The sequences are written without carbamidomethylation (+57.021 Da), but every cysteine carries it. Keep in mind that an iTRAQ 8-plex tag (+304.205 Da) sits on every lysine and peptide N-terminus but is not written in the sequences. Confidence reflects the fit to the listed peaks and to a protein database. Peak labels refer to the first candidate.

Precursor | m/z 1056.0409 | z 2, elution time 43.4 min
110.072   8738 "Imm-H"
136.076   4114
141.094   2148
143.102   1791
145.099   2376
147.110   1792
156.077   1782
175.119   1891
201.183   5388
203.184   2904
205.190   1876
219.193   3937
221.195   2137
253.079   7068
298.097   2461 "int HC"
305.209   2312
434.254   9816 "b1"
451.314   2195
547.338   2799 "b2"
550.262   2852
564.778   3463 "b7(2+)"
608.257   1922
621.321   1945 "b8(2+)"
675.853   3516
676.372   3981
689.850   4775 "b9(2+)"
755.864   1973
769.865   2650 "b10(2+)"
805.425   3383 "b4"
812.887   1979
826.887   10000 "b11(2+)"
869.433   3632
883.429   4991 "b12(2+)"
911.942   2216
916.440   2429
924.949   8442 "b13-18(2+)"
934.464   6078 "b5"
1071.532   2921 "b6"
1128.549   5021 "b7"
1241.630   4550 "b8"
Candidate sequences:
#1 ELEEEHGIHCNLTLL: 0.99
PTMs: only the fixed ones
Molecular formula: C84[13C]7H147N24[15N]O30S
Error: +0.0 ppm
Matched intensity: 55%
Bond coverage: 11 of 14
From protein: Transaldolase (C7M84_011274, A0A3R7M947)
Measured neutral mass: 2110.067 Da
Termini: one end was not made by the enzyme
Residues the ladder does not order: T13-L15

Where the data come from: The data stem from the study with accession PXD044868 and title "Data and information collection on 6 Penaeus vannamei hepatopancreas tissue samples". The biological source of the sample is Penaeus vannamei. Experimental condition: material: hepatopancreas; treatment: white spot syndrome virus infection; time: 12 h post infection. The protease used was trypsin. The instrument in this experiment was Q Exactive HF.